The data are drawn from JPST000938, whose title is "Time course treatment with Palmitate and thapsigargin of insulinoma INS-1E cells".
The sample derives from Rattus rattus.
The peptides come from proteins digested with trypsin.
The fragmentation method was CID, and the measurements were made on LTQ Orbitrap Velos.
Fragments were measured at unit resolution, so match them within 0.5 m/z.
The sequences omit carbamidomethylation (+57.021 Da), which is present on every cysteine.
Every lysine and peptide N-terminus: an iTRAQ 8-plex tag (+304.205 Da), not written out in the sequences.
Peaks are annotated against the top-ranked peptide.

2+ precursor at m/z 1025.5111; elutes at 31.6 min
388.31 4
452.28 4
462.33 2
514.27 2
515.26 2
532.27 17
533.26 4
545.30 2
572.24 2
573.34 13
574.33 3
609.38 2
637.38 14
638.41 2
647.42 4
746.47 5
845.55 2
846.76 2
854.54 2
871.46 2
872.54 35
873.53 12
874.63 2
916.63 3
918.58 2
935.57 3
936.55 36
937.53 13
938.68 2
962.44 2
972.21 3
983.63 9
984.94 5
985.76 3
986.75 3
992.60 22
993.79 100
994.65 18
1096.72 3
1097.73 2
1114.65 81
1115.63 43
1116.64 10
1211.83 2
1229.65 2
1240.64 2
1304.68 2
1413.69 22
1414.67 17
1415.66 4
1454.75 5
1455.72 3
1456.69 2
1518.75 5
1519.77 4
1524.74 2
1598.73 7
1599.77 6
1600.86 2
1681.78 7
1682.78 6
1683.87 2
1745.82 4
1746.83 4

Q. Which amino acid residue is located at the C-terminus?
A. R = arginine.

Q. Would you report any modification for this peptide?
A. Yes. Mods: oxidation on M1.

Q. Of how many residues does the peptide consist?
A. The peptide is 16 residues long.

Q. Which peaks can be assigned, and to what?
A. 452.28: b1; 514.27: y4-18; 532.27: y4; 533.26: y4 isotope; 609.38: a3; 637.38: b3; 638.41: b3 isotope; 647.42: y5; 746.47: y6; 845.55: y7; 916.63: y8; 918.58: b6-18; 936.55: b6; 937.53: b6 isotope; 1096.72: y10-18; 1097.73: y10-18 isotope; 1114.65: y10; 1115.63: y10 isotope; 1229.65: y11; 1304.68: b10; 1413.69: y13; 1414.67: y13 isotope; 1518.75: b12; 1519.77: b12 isotope; 1524.74: y14-17; 1598.73: y15; 1599.77: y15 isotope

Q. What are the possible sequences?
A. M(+15.99)GQPSDPTAVVDQQTR
Match probability: 0.99

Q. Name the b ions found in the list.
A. b1, b3, b6, b10 and b12.

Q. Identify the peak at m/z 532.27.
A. Identity of m/z 532.27: y4 - the last 4 residues (QQTR), charge 1+.

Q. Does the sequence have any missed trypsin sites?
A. Missed sites: 0.

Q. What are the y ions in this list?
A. y4, y5, y6, y7, y8, y10, y11, y13 and y15.